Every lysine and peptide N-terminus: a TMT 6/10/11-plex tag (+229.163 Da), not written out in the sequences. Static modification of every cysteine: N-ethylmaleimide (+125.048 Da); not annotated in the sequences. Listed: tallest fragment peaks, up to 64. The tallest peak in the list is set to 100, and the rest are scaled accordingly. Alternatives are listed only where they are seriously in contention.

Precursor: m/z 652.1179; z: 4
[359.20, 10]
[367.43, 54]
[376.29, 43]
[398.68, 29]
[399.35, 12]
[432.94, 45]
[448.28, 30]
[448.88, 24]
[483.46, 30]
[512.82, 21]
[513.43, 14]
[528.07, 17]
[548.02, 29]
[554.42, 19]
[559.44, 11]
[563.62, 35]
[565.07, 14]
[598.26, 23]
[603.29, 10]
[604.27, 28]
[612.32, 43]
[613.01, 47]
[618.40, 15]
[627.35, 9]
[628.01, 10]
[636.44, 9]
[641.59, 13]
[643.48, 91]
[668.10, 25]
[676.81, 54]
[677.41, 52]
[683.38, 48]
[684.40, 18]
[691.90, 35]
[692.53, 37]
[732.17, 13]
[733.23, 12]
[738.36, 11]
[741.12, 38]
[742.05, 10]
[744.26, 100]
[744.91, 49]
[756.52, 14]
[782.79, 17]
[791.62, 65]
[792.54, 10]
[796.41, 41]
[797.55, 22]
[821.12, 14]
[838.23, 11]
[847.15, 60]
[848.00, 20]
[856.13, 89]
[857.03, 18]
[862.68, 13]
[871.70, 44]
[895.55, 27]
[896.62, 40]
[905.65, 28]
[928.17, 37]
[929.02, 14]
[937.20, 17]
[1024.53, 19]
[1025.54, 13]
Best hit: EPLNIVETQEEETMKK, probability 0.99
Molecular formula: C105[13C]12H196N23[15N]3O37S; Theoretical neutral mass: 2604.4289 Da; Mass error: +5.2 ppm; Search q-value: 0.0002; Source protein: cGMP-inhibited 3',5'-cyclic phosphodiesterase 3B (Pde3b, Q61409); Measured neutral mass: 2604.442 Da
Assignments: 856.13 y10++ | 791.62 y9++ | 367.43 y2++ | 683.38 b4 | 432.94 y3++ | 871.70 b13++ | 376.29 y1 | 796.41 b5 | 741.12 y8++ | 928.17 b14-H2O++ | 563.62 b8++ | 691.90 b10++ | 483.46 y4++ | 548.02 y5++ | 905.65 y11++ | 604.27 y11+++ | 895.55 b6 | 797.55 b5 isotope | 554.42 b8-H2O++ | 1024.53 b7 | 684.40 b4 isotope | 937.20 b14++ | 756.52 b11++ | 821.12 b12++ | 1025.54 b7 isotope | 359.20 b1 | 627.35 b9++

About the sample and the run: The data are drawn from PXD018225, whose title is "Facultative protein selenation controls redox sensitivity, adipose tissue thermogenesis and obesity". Species sampled: Mus musculus. Protease: trypsin. Instrument and fragmentation method: LTQ Orbitrap Velos, CID. Fragment tolerance: 0.5 m/z.